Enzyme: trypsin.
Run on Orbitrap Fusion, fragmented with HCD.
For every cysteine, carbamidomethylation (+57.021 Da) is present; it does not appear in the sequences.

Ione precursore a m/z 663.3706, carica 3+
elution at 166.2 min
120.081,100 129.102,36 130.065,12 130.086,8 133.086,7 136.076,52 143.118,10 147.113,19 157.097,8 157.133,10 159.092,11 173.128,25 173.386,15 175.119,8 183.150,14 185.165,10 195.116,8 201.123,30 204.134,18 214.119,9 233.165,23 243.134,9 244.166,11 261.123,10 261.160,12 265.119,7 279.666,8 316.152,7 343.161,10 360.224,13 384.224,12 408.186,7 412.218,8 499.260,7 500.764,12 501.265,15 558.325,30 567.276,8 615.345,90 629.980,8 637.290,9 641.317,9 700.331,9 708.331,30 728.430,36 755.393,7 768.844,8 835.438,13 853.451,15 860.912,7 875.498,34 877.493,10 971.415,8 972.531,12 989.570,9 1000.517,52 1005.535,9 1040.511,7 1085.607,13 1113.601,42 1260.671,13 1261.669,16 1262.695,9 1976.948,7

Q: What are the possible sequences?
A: DINRPIGSFIFLGPTGVGK
Certainty: 99%

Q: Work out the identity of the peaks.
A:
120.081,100 [imm. F] 129.102,36 [y1-H2O] 130.065,12 [unassigned] 130.086,8 [y1-NH3] 133.086,7 [unassigned] 136.076,52 [unassigned] 143.118,10 [unassigned] 147.113,19 [y1] 157.097,8 [GV internal] 157.133,10 [unassigned] 159.092,11 [unassigned] 173.128,25 [unassigned] 173.386,15 [unassigned] 175.119,8 [unassigned] 183.150,14 [unassigned] 185.165,10 [unassigned] 195.116,8 [unassigned] 201.123,30 [a2] 204.134,18 [y2] 214.119,9 [GVG internal] 233.165,23 [FI-CO internal] 243.134,9 [unassigned] 244.166,11 [unassigned] 261.123,10 [unassigned] 261.160,12 [FI internal] 265.119,7 [unassigned] 279.666,8 [y6++] 316.152,7 [unassigned] 343.161,10 [b3] 360.224,13 [y4] 384.224,12 [unassigned] 408.186,7 [unassigned] 412.218,8 [PTGVG internal] 499.260,7 [b4] 500.764,12 [b9++] 501.265,15 [unassigned] 558.325,30 [y6] 567.276,8 [unassigned] 615.345,90 [y7] 629.980,8 [unassigned] 637.290,9 [unassigned] 641.317,9 [unassigned] 700.331,9 [unassigned] 708.331,30 [unassigned] 728.430,36 [y8] 755.393,7 [unassigned] 768.844,8 [unassigned] 835.438,13 [b8-H2O] 853.451,15 [b8] 860.912,7 [unassigned] 875.498,34 [y9] 877.493,10 [unassigned] 971.415,8 [unassigned] 972.531,12 [a9] 989.570,9 [unassigned] 1000.517,52 [b9] 1005.535,9 [unassigned] 1040.511,7 [unassigned] 1085.607,13 [a10] 1113.601,42 [b10] 1260.671,13 [b11] 1261.669,16 [b11 isotope] 1262.695,9 [unassigned] 1976.948,7 [unassigned]